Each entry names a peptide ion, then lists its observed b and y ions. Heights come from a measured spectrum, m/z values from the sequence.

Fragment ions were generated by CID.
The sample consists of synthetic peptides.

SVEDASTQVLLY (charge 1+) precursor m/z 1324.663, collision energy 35
(408.249,1) = y3
(431.177,1) = b4
(502.214,1) = b5
(507.318,1) = y4
(589.246,2) = b6
(635.376,3) = y5
(690.294,1) = b7
(736.424,5) = y6
(818.353,7) = b8
(823.456,1) = y7
(894.493,1) = y8
(917.421,27) = b9
(1009.520,1) = y9
(1030.505,37) = b10
(1138.563,2) = y10
(1143.589,100) = b11
(1237.631,1) = y11

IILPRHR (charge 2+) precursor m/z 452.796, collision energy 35
(175.119,73) = y1
(227.175,50) = b2
(283.169,35) = y4 2+
(297.210,2) = b5 2+
(312.178,21) = y2
(339.712,69) = y5 2+
(396.254,37) = y6 2+
(437.312,7) = b4
(468.279,2) = y3
(565.332,56) = y4
(593.413,31) = b5
(678.416,24) = y5
(730.472,100) = b6
(791.500,3) = y6

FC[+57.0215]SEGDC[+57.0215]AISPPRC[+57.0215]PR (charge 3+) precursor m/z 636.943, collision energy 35
(216.605,1) = y3 2+
(272.172,1) = y2
(308.106,9) = b2
(343.182,1) = y5 2+
(391.708,4) = y6 2+
(395.138,1) = b3
(432.202,1) = y3
(435.224,4) = y7 2+
(491.766,2) = y8 2+
(524.181,2) = b4
(527.285,2) = y9 2+
(581.202,1) = b5
(588.303,7) = y4
(607.300,8) = y10 2+
(664.814,3) = y11 2+
(685.356,1) = y5
(693.324,16) = y12 2+
(696.229,1) = b6
(739.314,1) = b13 2+
(757.846,10) = y13 2+
(782.409,1) = y6
(801.362,100) = y14 2+
(819.329,1) = b14 2+
(869.441,1) = y7
(881.377,5) = y15 2+
(927.297,1) = b8
(982.525,1) = y8
(1040.381,1) = b9
(1127.413,1) = b10

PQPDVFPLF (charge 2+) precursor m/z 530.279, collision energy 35
(166.086,9) = y1
(226.119,4) = b2
(279.170,2) = y2
(376.223,90) = y3
(438.198,1) = b4
(523.292,64) = y4
(537.267,29) = b5
(622.360,1) = y5
(684.335,100) = b6
(781.388,2) = b7
(894.472,30) = b8

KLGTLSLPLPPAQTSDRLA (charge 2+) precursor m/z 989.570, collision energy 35
(299.208,1) = b3
(359.240,4) = y3
(400.255,1) = b4
(462.300,1) = b9 2+
(474.267,1) = y4
(479.751,1) = y9 2+
(513.340,3) = b5
(528.278,1) = y10 2+
(559.353,1) = b11 2+
(561.299,1) = y5
(584.820,1) = y11 2+
(600.372,3) = b6
(633.346,1) = y12 2+
(662.347,3) = y6
(689.888,1) = y13 2+
(709.424,1) = b14 2+
(713.456,24) = b7
(733.404,1) = y14 2+
(790.405,2) = y7
(810.454,2) = b16 2+
(810.508,2) = b8
(840.470,1) = y16 2+
(861.442,1) = y8
(868.981,1) = y17 2+
(888.504,4) = b17 2+
(923.592,27) = b9
(925.523,3) = y18 2+
(945.046,12) = b18 2+
(958.495,6) = y9
(1020.645,1) = b10
(1055.548,60) = y10
(1117.698,1) = b11
(1168.632,3) = y11
(1188.735,1) = b12
(1265.685,100) = y12
(1316.794,2) = b13
(1378.769,9) = y13
(1417.841,1) = b14
(1465.801,12) = y14
(1504.873,1) = b15
(1578.885,3) = y15
(1619.900,5) = b16
(1679.933,1) = y16
(1736.954,2) = y17
(1850.038,1) = y18